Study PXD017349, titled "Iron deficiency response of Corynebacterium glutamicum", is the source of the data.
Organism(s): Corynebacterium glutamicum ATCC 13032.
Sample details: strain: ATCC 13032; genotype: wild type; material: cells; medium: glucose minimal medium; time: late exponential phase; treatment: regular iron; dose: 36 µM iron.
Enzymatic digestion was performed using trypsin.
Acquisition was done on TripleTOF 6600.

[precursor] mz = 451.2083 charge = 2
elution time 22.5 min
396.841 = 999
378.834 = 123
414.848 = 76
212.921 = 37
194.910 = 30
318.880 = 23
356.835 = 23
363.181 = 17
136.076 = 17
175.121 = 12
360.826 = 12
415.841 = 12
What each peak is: Y immonium (136.076) | y1 (175.121)
Proposed peptides: {"M[Oxidation]DYISTR": "60%"}